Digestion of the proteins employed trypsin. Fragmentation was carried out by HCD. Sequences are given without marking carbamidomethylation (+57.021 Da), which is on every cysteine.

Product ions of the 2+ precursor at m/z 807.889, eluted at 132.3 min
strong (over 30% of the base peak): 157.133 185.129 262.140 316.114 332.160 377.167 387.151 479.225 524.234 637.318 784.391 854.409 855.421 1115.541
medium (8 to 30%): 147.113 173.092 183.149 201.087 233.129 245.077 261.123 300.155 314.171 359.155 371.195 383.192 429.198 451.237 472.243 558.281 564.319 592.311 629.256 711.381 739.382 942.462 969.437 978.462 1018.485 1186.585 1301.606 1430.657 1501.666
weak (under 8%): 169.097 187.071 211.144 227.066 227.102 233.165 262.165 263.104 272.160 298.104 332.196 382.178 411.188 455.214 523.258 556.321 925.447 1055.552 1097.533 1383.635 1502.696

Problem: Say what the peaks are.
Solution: [(147.11, "y1"), (157.13, "a2"), (169.10, "int(AP)"), (173.09, "int(AE-CO)"), (185.13, "b2"), (187.07, "int(DA)"), (201.09, "int(AE)"), (227.07, "int(ED-H2O)"), (233.13, "int(PY-CO)"), (245.08, "int(ED)"), (261.12, "int(PY)"), (262.14, "y2"), (263.10, "int(FN[Deamidated])"), (298.10, "int(AED-H2O)"), (314.17, "b3"), (316.11, "int(AED)"), (332.16, "int(APY)"), (332.20, "int(AFL)"), (359.16, "y3-H2O"), (377.17, "y3"), (382.18, "int(YAF)"), (387.15, "int(AEDA)"), (411.19, "b4-H2O"), (429.20, "b4"), (523.26, "int(FLFN[Deamidated])"), (524.23, "y4"), (558.28, "y9++"), (592.31, "int(PYAFL)"), (637.32, "y5"), (739.38, "int(PYAFLF)"), (784.39, "y6"), (855.42, "y7"), (978.46, "b9"), (1018.49, "y8"), (1097.53, "y9-H2O"), (1115.54, "y9"), (1186.59, "y10"), (1301.61, "y11"), (1430.66, "y12"), (1501.67, "y13")]

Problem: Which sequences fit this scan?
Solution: IAEDAPYAFLFN[Deamidated]DK, 99%

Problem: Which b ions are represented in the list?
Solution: b2, b3, b4 and b9.

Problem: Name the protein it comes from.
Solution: Peptide ABC transporter substrate-binding protein (AZI85_11030, A0A150WCA6, Bdellovibrio bacteriovorus), residues 496 to 509 (other genes whose proteins hold it: 3).

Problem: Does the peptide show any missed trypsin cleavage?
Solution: Zero.

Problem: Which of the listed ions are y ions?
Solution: y1, y2, y3, y4, y5, y6, y7, y8, y9, y10, y11, y12 and y13.